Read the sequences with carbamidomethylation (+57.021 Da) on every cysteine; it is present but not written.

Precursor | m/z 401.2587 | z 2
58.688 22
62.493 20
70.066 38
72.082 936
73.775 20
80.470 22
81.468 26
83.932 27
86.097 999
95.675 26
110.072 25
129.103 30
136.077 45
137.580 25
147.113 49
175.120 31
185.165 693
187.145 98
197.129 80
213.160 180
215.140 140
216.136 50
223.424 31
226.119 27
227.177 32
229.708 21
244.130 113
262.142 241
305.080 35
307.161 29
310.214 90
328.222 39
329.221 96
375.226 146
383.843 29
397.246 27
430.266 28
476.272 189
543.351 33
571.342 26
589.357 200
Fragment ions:
m/z 72.082: V immonium
m/z 86.097: L/I immonium
m/z 129.103: y1-H2O
m/z 147.113: y1
m/z 185.165: a2
m/z 187.145: internal LT-CO
m/z 197.129: internal LT-H2O
m/z 213.160: b2
m/z 215.140: internal LT
m/z 227.177: internal LL
m/z 244.130: y2-H2O
m/z 262.142: y2
m/z 310.214: internal LLT-H2O
m/z 328.222: internal LLT
m/z 375.226: y3
m/z 476.272: y4
m/z 571.342: y5-H2O
m/z 589.357: y5
Leading candidate: VLLTLS[+27.9949]K (probable, 90%)
Modified residues: formylation on S6
Monoisotopic mass: 800.5008 Da
Precursor error: +2.6 ppm
Explained intensity: 85%
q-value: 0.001
Organism: Sordaria macrospora

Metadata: The sample was taken from Sordaria macrospora. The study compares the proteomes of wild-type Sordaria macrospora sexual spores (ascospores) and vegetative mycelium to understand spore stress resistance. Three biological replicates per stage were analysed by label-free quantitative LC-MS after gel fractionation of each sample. The sample: genotype: wild type; medium: SWG medium. Digestion: trypsin. Fragmentation: HCD; instrument: Q Exactive HF.